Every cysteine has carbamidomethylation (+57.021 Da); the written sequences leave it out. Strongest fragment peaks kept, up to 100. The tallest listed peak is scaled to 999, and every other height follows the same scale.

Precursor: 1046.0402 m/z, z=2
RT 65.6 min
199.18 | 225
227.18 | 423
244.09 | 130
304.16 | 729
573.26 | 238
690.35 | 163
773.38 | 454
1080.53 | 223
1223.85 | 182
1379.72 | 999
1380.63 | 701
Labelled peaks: 199.18 [a2]; 227.18 [b2]; 244.09 [internal-AGD]; 304.16 [y2]; 573.26 [y5]; 690.35 [y13^2+]; 773.38 [y7]; 1080.53 [y10]
Putative IDs: {"ILAGDIEPTTGHISLGPDER": 0.90}
Modified residues: none
Molecular formula: C90H147N25O32
Mass error: +0.7 ppm
Bond coverage: 6 of 19
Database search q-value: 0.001
Species: Streptococcus pneumoniae
Measured neutral mass: 2090.066 Da

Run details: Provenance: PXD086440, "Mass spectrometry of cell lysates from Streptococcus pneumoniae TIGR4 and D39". The study's record names Streptococcus pneumoniae TIGR4 and Streptococcus pneumoniae D39. Protein digestion was performed with trypsin. Analysis was carried out on Q Exactive HF.